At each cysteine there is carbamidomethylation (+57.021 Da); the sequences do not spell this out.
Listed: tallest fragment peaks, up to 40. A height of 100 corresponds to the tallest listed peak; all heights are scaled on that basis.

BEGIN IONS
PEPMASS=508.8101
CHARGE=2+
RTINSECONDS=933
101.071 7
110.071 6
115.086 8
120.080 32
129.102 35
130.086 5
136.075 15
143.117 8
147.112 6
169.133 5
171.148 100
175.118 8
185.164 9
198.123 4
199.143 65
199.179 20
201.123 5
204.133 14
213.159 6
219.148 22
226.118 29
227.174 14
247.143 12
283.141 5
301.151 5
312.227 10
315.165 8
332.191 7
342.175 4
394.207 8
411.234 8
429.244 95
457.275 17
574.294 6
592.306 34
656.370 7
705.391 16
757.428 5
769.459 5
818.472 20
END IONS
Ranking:
  VVILYPQGK [very high]
PTMs: none | Chemical formula: C49H81N11O12 | Bond coverage: 7 of 8 | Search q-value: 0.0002 | Measured neutral mass: 1015.606 Da | Stretches of unproven order: none
Assigned peaks:
m/z 101.07: Q immonium
m/z 129.10: y1-H2O
m/z 130.09: y1-NH3
m/z 136.08: Y immonium
m/z 147.11: y1
m/z 171.15: a2
m/z 185.16: int(VI-CO)
m/z 198.12: int(PQ-CO)
m/z 199.14: b2
m/z 199.18: int(IL-CO)
m/z 204.13: y2
m/z 213.16: int(VI)
m/z 226.12: int(PQ)
m/z 227.17: int(IL)
m/z 283.14: int(PQG)
m/z 312.23: b3
m/z 315.17: y3-NH3
m/z 332.19: y3
m/z 411.23: y4-H2O
m/z 429.24: y4
m/z 592.31: y5
m/z 705.39: y6
m/z 818.47: y7

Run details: The protease here was trypsin. For these measurements the instrument was Q Exactive HF and fragmentation was done by HCD.